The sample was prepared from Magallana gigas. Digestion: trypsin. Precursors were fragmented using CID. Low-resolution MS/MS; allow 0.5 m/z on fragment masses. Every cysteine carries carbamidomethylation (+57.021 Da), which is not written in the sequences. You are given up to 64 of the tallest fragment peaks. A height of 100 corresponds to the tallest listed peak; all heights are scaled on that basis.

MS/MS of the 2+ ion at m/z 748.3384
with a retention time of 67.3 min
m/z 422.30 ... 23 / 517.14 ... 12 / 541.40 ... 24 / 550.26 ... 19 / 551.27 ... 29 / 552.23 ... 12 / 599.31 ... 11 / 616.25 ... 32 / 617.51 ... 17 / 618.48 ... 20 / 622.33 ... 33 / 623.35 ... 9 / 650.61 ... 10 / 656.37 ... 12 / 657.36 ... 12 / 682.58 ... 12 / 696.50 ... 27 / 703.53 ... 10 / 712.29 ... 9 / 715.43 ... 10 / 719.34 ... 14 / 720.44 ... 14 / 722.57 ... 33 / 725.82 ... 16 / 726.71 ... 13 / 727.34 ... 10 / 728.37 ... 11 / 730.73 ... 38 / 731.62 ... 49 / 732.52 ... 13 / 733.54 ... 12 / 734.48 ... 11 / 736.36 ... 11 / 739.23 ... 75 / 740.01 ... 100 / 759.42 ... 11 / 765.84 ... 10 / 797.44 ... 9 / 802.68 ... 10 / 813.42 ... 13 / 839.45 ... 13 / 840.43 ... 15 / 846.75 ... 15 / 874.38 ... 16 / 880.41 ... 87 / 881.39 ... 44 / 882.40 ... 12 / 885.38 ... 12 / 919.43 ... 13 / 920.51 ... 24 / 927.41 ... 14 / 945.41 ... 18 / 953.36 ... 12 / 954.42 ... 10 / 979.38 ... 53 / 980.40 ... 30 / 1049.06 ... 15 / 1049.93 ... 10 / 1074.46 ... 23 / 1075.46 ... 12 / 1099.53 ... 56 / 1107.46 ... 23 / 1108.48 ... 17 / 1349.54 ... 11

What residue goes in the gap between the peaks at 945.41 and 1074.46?
gap=129.05; residue=glutamate (E); residue mass=129.04

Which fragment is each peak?
422.30 -> y3 +FQK | 551.27 -> y4 +E | 622.33 -> y5 +A | 880.41 -> y7 +EE | 979.38 -> y8 +V | 1107.46 -> y9 +Q | 517.14 -> b5 | 616.25 -> b6 +V | 874.38 -> b8 +EE | 945.41 -> b9 +A | 1074.46 -> b10 +E | 1349.54 -> b12 +FQ | 599.31 -> b6-NH3 | 727.34 -> b7-H2O | 728.37 -> b7-NH3 | 927.41 -> b9-H2O | 739.23 -> prec-H2O++ | 552.23 -> y4 isotope | 623.35 -> y5 isotope | 881.39 -> y7 isotope | 980.40 -> y8 isotope | 1075.46 -> b10 isotope | 1108.48 -> y9 isotope

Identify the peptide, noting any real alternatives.
  MGAEQVEEAEFQK, very strong, 99%

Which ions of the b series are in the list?
b5, b6, b8, b9, b10 and b12.

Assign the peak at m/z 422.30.
m/z 422.30 is assigned as y3, that is, the last 3 residues (FQK), charge 1+.

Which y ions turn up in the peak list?
y3, y4, y5, y7, y8 and y9.